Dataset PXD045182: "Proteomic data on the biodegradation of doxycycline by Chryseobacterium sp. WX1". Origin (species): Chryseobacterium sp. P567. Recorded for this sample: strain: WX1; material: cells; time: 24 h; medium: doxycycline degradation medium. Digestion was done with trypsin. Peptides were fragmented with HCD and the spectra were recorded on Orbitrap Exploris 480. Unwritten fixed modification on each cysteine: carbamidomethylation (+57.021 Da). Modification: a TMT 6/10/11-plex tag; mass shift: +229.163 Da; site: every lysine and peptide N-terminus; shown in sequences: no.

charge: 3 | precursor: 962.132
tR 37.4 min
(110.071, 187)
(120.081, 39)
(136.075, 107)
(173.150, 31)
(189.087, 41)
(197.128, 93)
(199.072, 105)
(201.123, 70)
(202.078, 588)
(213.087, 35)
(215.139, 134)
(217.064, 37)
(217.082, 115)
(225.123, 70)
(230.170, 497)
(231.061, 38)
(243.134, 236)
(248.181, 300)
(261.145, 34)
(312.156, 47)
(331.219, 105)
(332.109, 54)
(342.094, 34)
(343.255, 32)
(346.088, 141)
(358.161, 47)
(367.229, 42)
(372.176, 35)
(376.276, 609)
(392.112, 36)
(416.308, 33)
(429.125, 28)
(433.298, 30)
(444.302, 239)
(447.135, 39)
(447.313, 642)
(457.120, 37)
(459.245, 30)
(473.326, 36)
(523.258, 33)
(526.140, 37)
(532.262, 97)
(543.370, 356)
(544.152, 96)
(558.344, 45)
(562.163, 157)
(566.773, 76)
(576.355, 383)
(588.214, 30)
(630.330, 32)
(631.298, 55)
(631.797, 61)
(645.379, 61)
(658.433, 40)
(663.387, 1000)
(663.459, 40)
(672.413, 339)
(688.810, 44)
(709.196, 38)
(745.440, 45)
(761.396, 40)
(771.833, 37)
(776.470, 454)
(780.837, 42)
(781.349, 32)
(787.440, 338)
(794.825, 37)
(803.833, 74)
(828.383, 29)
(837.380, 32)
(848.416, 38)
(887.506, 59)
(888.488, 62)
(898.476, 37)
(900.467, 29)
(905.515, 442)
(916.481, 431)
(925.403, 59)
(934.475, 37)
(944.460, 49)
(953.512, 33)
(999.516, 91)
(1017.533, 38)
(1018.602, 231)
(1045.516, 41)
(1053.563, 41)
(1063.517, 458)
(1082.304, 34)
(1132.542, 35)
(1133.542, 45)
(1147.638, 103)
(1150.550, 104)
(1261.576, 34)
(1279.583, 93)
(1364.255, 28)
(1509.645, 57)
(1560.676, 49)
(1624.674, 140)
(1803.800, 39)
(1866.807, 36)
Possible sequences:
  TIVEDEM(+15.99)SEDDDLEIEISEAK - 0.99
Calculated mass: 2883.3836 Da
Backbone bonds with an ion: 19 of 20
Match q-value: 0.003
Measured neutral mass: 2883.374 Da
Ions assigned: y1 +K at 376.276, y2 +A at 447.313, y3 +E at 576.355, y4 +S at 663.387, y5 +I at 776.470, y6 +E at 905.515, y7 +I at 1018.602, y8 +E at 1147.638, y18+++ at 781.349, b1 +T at 331.219, b2 +I at 444.302, b3 +V at 543.370, b4 +E at 672.413, b5 +D at 787.440, b6 +E at 916.481, b7 +M(+15.99) at 1063.517, b8 +S at 1150.550, b9 +E at 1279.583, b11 +DD at 1509.645, b12 +D at 1624.674, b14 +LE at 1866.807, y3-H2O at 558.344, y4-H2O at 645.379, y6-H2O at 887.506, y6-NH3 at 888.488, b6-H2O at 898.476, b7-CH4SO at 999.516, b7-H2O at 1045.516, b8-H2O at 1132.542, b9-H2O at 1261.576, b12-CH4SO at 1560.676, a2 at 416.308, internal SE-CO at 189.087, internal SE-H2O at 199.072, internal IS at 201.123, internal LE-CO at 215.139, internal SE at 217.082, internal LE-H2O at 225.123, internal DD at 231.061, internal LE at 243.134, internal SED at 332.109, internal DDD at 346.088, internal DLE at 358.161, internal EIE at 372.176, internal DEM(+15.99) at 392.112, internal SEDD at 447.135, cleaved tag at 230.170, b8-H2O 13C at 1133.542